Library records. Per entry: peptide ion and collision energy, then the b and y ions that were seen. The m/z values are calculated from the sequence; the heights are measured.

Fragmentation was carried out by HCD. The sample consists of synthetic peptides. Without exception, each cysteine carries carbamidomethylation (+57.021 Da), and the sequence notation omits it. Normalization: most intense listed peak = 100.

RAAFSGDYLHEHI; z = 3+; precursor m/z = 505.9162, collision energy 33
132.1019/13.3 [y1], 228.1455/1.3 [b2], 267.1452/2.2 [b5++],
268.1348/17.4 [y4++], 269.1608/36.2 [y2], 299.1826/20.1 [b3],
324.6768/10.8 [y5++], 353.1694/2.3 [b7++], 398.2034/15.3 [y3],
406.2085/13.7 [y6++], 434.7010/1.1 [b8++], 446.2510/30.8 [b4],
463.7220/4.4 [y7++], 492.2327/2.4 [y8++], 533.2831/10.8 [b5],
535.2623/42.1 [y4], 535.7487/3.0 [y9++], 559.7725/13.9 [b10++],
590.3045/18.3 [b6], 624.2938/19.9 [b11++], 648.3464/18.8 [y5],
680.3200/3.6 [y12++], 692.8233/13.7 [b12++], 705.3315/100.0 [b7],
811.4097/6.1 [y6], 868.3948/29.4 [b8], 926.4366/2.7 [y7],
981.4789/17.0 [b9], 983.4581/4.6 [y8], 1070.4901/2.1 [y9],
1118.5377/2.3 [b10], 1247.5803/5.3 [b11]

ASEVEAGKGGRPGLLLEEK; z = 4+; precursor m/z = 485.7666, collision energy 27
147.1128/3.4 [y1], 159.0764/14.3 [b2], 276.1554/9.2 [y2],
288.1190/1.0 [b3], 475.6122/7.8 [y14+++], 512.6229/3.7 [b16+++],
518.6264/10.6 [y15+++], 551.6492/36.8 [y16+++], 584.8379/6.4 [y11++],
594.6634/80.7 [y17+++], 623.6741/100.0 [y18+++], 677.3961/7.5 [y13++],
711.8886/2.1 [b15++], 712.9146/9.5 [y14++], 768.4307/2.0 [b16++],
777.4359/11.9 [y15++], 826.9702/4.8 [y16++]

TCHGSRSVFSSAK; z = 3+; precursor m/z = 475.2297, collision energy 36
147.1128/100.0 [y1], 218.1499/29.4 [y2], 262.0856/21.2 [b2],
305.1819/13.5 [y3], 392.2140/18.9 [y4], 393.6692/11.0 [b7++],
443.2034/17.2 [b8++], 513.2723/56.4 [y10++], 539.2824/15.8 [y5],
560.2537/11.5 [b10++], 581.8018/81.2 [y11++], 661.8171/11.3 [y12++],
885.3995/11.8 [b8], 1025.5375/12.3 [y10]

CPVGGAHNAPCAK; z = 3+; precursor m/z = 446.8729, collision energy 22
147.1128/7.0 [y1], 218.1499/1.9 [y2], 238.1203/0.9 [y4++],
258.0907/7.0 [b2], 330.6603/0.8 [y6++], 340.1527/17.7 [b7++],
357.1591/16.7 [b3], 378.1806/1.1 [y3], 397.1741/16.3 [b8++],
399.1898/8.2 [y7++], 414.1806/0.9 [b4], 432.6927/14.7 [b9++],
434.7083/3.0 [y8++], 463.2191/12.6 [y9++], 471.2020/0.6 [b5],
475.2333/24.7 [y4], 481.2191/1.2 [b10++], 491.7298/100.0 [y10++],
541.2640/86.3 [y11++], 546.2704/15.7 [y5], 561.2344/3.8 [b11++],
589.7904/52.1 [y12++], 596.7529/2.4 [b12++], 660.3134/18.6 [y6],
679.2980/1.3 [b7], 797.3723/1.1 [y7], 864.3781/1.5 [b9],
982.4523/0.9 [y10]